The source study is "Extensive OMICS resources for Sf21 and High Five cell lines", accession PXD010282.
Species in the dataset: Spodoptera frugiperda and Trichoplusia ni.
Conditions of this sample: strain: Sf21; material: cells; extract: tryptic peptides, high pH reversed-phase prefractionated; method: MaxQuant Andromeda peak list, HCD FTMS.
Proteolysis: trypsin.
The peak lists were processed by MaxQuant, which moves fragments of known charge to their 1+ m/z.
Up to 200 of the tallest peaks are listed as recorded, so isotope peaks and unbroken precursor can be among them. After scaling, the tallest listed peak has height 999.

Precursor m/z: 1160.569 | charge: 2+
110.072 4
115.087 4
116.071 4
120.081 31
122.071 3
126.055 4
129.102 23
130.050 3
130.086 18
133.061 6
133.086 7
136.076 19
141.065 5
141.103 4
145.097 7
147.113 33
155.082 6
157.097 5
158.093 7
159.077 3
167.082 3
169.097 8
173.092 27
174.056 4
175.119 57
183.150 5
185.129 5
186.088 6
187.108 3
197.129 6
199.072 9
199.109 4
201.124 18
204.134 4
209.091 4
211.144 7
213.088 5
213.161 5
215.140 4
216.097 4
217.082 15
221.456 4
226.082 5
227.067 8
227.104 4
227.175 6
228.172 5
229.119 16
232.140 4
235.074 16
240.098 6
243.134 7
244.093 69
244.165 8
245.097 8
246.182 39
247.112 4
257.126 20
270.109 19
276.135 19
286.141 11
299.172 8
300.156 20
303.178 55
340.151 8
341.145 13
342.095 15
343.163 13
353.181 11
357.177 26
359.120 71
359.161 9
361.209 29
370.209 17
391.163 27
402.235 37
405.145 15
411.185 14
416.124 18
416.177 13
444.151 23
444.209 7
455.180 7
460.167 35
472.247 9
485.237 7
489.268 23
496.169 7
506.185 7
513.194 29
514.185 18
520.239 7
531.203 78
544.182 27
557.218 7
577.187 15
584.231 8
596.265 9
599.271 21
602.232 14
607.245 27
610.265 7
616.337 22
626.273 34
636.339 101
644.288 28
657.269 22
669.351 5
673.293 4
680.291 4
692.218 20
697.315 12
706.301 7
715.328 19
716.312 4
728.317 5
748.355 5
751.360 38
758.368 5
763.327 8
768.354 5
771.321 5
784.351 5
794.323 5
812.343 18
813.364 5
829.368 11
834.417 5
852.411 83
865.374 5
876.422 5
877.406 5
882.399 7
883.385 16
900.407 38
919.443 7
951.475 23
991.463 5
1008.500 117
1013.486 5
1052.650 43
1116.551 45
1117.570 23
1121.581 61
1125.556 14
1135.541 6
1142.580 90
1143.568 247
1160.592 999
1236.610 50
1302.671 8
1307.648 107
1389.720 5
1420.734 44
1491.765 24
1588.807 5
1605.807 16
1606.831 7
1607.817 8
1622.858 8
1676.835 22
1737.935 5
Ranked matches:
- ATDQDIANAIADIGVTDFQDVK (0.99)
PTMs: none
Formula: C99H158N26O38
Theoretical neutral mass: 2319.1230 Da
Intensity explained: 44%
Cleavages seen: 19 of 21
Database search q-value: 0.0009
Observed mass: 2319.123 Da
Cleavage: one end was not made by the enzyme
Order taken from the database: A1-T2, D3-Q4
Fragment annotation:
120.081: immonium F
129.102: y1-H2O+
130.086: y1-NH3+
145.097: a2+
147.113: y1+
155.082: b2-H2O+
157.097: internal GV
158.093: internal AN-CO
173.092: b2+
185.129: internal IA
186.088: internal AN
199.072: internal TD-H2O
201.124: internal VT
216.097: internal DQ-CO
217.082: internal TD
228.172: y2-H2O+
229.119: internal DI
244.093: internal DQ
245.097: internal DQ iso1
246.182: y2+
257.126: internal ANA
270.109: b3-H2O+
276.135: internal FQ
286.141: internal DIG
299.172: internal IAN
300.156: internal DIA
343.163: internal QDV
357.177: internal QDI
359.120: internal DQD
361.209: y3+
370.209: internal IANA
391.163: internal DFQ
416.177: b4+
460.167: internal TDQD
472.247: y4-NH3+
489.268: y4+
506.185: internal DFQD
513.194: b5-H2O+
514.185: b5-NH3+
531.203: b5+
626.273: b6-H2O+
636.339: y5+
644.288: b6+
697.315: b7-H2O+
715.328: b7+
751.360: y6+
812.343: b8-NH3+
829.368: b8+
852.411: y7+
882.399: b9-H2O+
883.385: b9-NH3+
900.407: b9+
951.475: y8+
991.463: y9-NH3+
1008.500: y9+
1013.486: b10+
1116.551: y21-NH3++
1121.581: y10+
1236.610: y11+
1307.648: y12+
1420.734: y13+
1491.765: y14+
1605.807: y15+
1676.835: y16+